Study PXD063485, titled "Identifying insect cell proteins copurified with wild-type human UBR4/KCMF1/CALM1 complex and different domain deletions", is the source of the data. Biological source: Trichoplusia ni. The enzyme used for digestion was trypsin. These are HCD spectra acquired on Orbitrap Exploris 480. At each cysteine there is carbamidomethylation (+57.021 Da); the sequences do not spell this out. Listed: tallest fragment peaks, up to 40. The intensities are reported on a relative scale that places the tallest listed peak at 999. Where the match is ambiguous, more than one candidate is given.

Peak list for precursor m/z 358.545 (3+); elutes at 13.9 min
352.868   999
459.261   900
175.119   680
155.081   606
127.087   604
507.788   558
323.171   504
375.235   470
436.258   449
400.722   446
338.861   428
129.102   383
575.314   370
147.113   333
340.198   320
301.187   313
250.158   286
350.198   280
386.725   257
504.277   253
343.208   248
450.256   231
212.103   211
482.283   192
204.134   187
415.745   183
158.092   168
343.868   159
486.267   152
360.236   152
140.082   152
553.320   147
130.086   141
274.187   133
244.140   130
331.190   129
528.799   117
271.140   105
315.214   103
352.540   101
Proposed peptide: RSVRAETVR (99%)
Modifications: none
Elemental formula: C43H80N18O14
Bonds covered: 8 of 8
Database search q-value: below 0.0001
Species: Trichoplusia ni
Residues the ladder does not order: none
Ion assignments: y1 (175.119), y2 (274.187), y3 (375.235), y4 (504.277), y5 (575.314), y7 2+ (415.745), y8 2+ (459.261), b2 (244.140), b3 (343.208), b4 2+ (250.158), b6 2+ (350.198), b7 2+ (400.722), b8 2+ (450.256), y1-NH3 (158.092), y4-H2O (486.267), b4-NH3 (482.283), b5-NH3 (553.320), a3 (315.214), p-H2O 3+ (352.540), p-NH3 3+ (352.868)